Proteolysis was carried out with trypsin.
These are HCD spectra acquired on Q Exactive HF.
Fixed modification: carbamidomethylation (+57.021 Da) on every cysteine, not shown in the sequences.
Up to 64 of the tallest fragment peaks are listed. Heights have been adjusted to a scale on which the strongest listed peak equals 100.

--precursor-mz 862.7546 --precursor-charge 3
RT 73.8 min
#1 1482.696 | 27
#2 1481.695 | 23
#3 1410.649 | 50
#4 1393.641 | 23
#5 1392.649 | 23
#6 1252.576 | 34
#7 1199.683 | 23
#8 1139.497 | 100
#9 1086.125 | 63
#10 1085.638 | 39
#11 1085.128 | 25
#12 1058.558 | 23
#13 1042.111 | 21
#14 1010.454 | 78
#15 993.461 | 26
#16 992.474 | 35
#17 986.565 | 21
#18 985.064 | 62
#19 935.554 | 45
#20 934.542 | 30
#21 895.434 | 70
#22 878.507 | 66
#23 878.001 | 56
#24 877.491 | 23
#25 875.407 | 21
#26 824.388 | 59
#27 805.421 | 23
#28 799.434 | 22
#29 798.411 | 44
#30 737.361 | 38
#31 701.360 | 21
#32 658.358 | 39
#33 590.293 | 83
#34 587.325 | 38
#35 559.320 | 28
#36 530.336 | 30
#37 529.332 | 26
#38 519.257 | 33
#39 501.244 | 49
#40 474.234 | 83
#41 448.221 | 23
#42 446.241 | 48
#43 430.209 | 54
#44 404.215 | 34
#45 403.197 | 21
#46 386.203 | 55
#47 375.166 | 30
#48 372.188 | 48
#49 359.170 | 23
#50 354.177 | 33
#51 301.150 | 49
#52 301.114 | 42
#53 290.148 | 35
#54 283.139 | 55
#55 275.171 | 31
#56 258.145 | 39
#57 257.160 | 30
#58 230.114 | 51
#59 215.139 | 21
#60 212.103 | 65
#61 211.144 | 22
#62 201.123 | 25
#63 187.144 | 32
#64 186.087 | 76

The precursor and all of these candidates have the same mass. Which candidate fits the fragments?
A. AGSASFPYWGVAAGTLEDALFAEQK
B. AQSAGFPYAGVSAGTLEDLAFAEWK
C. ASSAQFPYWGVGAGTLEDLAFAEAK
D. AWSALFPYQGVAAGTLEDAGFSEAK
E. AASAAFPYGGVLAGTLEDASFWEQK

E, which is AASAAFPYGGVLAGTLEDASFWEQK. The number of matched b and y ions is 2 for A, 0 for B, 0 for C, 1 for D and 17 for E.

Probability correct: 99%
Assignments: 187.14 internal TL-CO | 212.10 b3-H2O | 215.14 internal TL | 230.11 b3 | 257.16 y2-H2O | 258.15 y2-NH3 | 275.17 y2 | 283.14 b4-H2O | 290.15 internal AAF | 301.15 b4 | 354.18 b5-H2O | 372.19 b5 | 375.17 internal PYGG | 386.20 y3-H2O | 404.22 y3 | 448.22 y7++ | 474.23 internal PYGGV | 501.24 b6-H2O | 519.26 b6 | 590.29 y4 | 737.36 y5 | 824.39 y6 | 875.41 b10-H2O | 895.43 y7 | 992.47 b11 | 1010.45 y8 | 1139.50 y9 | 1252.58 y10 | 1392.65 y12-H2O | 1393.64 y12-NH3 | 1410.65 y12 | 1481.70 y13 | 1482.70 y13 M+1